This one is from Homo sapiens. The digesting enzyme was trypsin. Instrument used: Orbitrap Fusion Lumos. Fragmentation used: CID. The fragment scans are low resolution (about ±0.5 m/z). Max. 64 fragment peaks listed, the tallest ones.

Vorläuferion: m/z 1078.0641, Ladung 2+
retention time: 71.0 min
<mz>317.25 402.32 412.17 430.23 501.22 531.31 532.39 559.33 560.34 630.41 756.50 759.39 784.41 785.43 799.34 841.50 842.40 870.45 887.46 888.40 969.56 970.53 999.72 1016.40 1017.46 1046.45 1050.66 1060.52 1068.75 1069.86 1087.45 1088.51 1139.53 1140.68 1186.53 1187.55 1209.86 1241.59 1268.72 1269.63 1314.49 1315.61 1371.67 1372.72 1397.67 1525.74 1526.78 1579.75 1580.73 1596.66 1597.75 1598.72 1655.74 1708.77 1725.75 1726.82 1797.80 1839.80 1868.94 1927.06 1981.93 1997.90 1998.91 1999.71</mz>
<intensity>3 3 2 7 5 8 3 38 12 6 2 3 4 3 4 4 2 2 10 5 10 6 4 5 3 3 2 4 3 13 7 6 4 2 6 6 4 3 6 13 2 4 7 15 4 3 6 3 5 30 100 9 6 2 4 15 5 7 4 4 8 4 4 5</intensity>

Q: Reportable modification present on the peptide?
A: Yes, list a TMT 6/10/11-plex tag on the N-terminus.

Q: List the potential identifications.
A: (+229.16)-SLEPQGQVAEQEEAAALR, probability 99%

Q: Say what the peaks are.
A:
m/z 317.25: b1
m/z 402.32: a2
m/z 501.22: y5
m/z 531.31: a3
m/z 559.33: b3
m/z 560.34: b3 isotope
m/z 630.41: y6
m/z 756.50: a5
m/z 759.39: y7
m/z 784.41: b5
m/z 841.50: b6
m/z 842.40: b6 isotope
m/z 870.45: y8-NH3
m/z 887.46: y8
m/z 888.40: y8 isotope
m/z 969.56: b7
m/z 970.53: b7 isotope
m/z 1016.40: y9
m/z 1017.46: y9 isotope
m/z 1050.66: b8-H2O
m/z 1068.75: b8
m/z 1069.86: parent-NH3^2
m/z 1087.45: y10
m/z 1139.53: b9
m/z 1140.68: b9 isotope
m/z 1186.53: y11
m/z 1268.72: b10
m/z 1371.67: y13
m/z 1525.74: b12
m/z 1579.75: y15-NH3
m/z 1596.66: y15

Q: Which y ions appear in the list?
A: y5, y6, y7, y8, y9, y10, y11, y13 and y15.

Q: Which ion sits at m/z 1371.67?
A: m/z 1371.67 is assigned as y13, that is, the last 13 residues (GQVAEQEEAAALR), charge 1+.

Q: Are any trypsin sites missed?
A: None present.

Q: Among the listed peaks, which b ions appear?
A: b1, b3, b5, b6, b7, b8, b9, b10 and b12.